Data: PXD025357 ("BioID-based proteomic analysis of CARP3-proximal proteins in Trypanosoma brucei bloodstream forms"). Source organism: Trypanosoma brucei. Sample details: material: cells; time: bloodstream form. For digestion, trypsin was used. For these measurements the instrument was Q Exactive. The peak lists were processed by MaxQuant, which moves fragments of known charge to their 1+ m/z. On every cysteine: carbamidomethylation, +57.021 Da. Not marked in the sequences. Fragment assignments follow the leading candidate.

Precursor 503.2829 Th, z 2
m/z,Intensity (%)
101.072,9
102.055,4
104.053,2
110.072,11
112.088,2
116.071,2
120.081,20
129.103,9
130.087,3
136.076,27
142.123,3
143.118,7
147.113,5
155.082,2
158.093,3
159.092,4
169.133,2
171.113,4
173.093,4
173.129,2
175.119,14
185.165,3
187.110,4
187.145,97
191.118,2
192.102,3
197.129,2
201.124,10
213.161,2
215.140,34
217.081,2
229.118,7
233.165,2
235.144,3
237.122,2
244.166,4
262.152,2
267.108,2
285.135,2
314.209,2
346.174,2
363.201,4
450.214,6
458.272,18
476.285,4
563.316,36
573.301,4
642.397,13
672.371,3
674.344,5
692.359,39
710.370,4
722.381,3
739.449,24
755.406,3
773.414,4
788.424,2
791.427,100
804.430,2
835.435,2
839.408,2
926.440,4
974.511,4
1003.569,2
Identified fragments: 175.12 y1 +R | 262.15 y2 +S | 363.20 y3 +T | 476.29 y4 +L | 563.32 y5 +S | 692.36 y6 +E | 791.43 y7 +V | 215.14 b2 +TI | 314.21 b3 +V | 158.09 y1-17 | 346.17 y3-17 | 458.27 y4-18 | 674.34 y6-18 | 773.41 y7-18 | 197.13 b2-18 | 187.15 a2 | 173.13 internal-SL-28 | 185.17 internal-IV-28 | 201.12 internal-SL | 213.16 internal-IV | 217.08 internal-ES | 229.12 internal-VE | 102.06 imm E | 112.09 imm R-17
First choice: TIVESLTSR
Confidence in the match: very strong, 99%
Next best: none in contention
Modifications: none | Formula: C42H76N12O16 | Theoretical neutral mass: 1004.5502 Da | Precursor error: +1.0 ppm | Bonds covered: 7 of 8 | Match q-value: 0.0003 | From protein: Coatomer subunit gamma (Tb11.01.3740, Q382Z1) | Protein positions: 144-152